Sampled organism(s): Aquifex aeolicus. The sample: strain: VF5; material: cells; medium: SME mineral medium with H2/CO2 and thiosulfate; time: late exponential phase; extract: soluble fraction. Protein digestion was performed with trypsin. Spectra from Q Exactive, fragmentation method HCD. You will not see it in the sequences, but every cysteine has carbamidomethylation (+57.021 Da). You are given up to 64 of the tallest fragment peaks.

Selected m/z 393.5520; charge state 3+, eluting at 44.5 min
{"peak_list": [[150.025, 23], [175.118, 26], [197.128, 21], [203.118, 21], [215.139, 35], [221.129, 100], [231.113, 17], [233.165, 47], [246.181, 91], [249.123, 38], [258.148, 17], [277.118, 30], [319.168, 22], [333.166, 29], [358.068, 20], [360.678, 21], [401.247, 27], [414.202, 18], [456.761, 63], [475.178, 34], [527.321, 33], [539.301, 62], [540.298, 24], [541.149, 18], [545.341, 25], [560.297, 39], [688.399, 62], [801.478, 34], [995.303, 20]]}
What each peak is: 221.129 is a2 | 231.113 is b2-H2O | 246.181 is y2 | 249.123 is b2 | 277.118 is FE internal | 401.247 is y7++ | 456.761 is y8-H2O++ | 539.301 is y9++ | 560.297 is y5 | 688.399 is y6 | 801.478 is y7
Assignment: TFEIKEGQVK 0.99
Modifications: none; Error: -0.1 ppm; Intensity explained: 55%; Bond coverage: 6 of 9; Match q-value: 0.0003; Protein: CinA C-terminal domain-containing protein (aq_1996, O67801); Residues: 22-31; Species: Aquifex aeolicus; Precursor neutral mass: 1177.634 Da; Order taken from the database: E6-Q8, V9-K10